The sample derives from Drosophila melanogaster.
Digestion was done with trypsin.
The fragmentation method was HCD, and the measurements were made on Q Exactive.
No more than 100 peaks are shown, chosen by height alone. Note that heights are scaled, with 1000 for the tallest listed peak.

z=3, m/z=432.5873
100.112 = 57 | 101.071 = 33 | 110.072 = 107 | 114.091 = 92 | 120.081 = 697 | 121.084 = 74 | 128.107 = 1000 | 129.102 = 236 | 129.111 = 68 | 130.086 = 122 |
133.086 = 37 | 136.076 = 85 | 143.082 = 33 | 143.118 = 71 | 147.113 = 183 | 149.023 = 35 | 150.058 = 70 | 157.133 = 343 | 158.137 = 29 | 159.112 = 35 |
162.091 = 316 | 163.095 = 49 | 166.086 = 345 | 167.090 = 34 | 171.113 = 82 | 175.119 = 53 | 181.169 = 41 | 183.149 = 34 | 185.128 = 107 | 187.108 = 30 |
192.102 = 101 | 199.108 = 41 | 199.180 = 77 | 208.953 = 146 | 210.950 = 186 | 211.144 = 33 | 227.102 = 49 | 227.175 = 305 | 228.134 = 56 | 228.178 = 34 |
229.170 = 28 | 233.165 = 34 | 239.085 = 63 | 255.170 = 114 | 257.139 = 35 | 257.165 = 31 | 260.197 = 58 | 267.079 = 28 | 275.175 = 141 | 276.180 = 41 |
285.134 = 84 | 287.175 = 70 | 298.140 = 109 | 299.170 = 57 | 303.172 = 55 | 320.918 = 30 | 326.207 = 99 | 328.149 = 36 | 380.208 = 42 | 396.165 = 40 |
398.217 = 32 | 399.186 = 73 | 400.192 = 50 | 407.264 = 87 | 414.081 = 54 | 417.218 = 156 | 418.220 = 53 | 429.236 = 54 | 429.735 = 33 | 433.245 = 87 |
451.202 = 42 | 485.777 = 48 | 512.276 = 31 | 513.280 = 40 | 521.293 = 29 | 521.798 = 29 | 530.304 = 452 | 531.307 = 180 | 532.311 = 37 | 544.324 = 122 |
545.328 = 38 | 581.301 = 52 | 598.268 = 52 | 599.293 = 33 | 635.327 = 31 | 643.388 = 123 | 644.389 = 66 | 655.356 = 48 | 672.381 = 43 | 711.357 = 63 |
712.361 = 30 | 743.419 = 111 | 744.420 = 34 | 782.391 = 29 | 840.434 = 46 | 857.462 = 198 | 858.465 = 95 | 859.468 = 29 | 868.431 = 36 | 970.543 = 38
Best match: (+42.01)-IVALNAQHFLK
Certainty: good, 85%
Formula: C61H98N16O15; Matched intensity: 45%; Backbone bonds with an ion: 9 of 10; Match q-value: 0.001; Source protein: rRNA 2'-O-methyltransferase fibrillarin (Fib, Q9W1V3); Location: 270-280; Organism: Drosophila melanogaster; Order not shown by the fragments: I1-V2
Ion assignments: y1 = 147.113, y2 = 260.197, y3 = 407.264, y4 = 544.324, y5 = 672.381, y6 = 743.419, y7 = 857.462, y7 2+ = 429.236, y8 = 970.543, y8 2+ = 485.777, y9 2+ = 521.293, b2 = 255.170, b3 = 326.207, y1-H2O = 129.102, y1-NH3 = 130.086, y5-NH3 = 655.356, y7-NH3 = 840.434, a1 = 128.107, a2 = 227.175, int ALN = 299.170, int HFL = 398.217, int NAQH = 451.202, imm. Q = 101.071, imm. H = 110.072, imm. F = 120.081, imm. F isotope = 121.084, a1 isotope = 129.111, a2 isotope = 228.178, y7 2+ isotope = 429.735, y9 2+ isotope = 521.798, y4 isotope = 545.328, y6 isotope = 744.420, y7 isotope = 858.465, y7 2nd isotope = 859.468